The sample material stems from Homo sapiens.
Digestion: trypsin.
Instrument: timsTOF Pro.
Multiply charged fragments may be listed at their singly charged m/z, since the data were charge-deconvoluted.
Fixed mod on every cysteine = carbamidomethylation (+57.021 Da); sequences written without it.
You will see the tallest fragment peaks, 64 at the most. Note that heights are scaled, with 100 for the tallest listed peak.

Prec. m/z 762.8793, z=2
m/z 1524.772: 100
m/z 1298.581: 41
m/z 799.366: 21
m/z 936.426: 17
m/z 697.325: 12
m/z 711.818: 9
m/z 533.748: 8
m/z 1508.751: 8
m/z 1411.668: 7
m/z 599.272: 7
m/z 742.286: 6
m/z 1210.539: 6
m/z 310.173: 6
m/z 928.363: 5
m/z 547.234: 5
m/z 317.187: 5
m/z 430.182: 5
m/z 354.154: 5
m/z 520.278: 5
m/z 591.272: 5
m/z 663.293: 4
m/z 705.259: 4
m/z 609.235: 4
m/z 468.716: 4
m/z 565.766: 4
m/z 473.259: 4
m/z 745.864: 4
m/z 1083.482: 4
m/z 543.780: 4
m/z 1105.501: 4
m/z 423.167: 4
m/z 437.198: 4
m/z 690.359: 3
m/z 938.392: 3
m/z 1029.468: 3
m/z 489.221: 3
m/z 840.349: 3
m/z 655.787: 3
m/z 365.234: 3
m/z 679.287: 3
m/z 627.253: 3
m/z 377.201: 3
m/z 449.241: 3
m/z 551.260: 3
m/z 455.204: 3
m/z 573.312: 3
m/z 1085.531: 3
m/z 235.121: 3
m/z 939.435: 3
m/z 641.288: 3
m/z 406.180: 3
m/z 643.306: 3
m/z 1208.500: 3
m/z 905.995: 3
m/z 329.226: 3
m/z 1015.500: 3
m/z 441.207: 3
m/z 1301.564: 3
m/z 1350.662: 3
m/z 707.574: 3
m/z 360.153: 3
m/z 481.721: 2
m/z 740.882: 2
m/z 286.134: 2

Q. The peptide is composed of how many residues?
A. The peptide has 12 residues.

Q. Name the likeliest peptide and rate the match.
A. LITNFHTEQMYK
Estimated probability: 99%

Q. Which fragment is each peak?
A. 310.173 = y2, 423.167 = int. QMY, 468.716 = y7²⁺, 599.272 = y9²⁺, 641.288 = y10-NH3²⁺, 799.366 = y6, 936.426 = y7, 1298.581 = y10, 1411.668 = y11

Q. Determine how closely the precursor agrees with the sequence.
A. The calculated value is m/z 762.8794, and the resulting error is -0.1 ppm.

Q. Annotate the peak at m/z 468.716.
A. The peak at m/z 468.716 belongs to y7²⁺, i.e. the last 7 residues (HTEQMYK), charge 2+.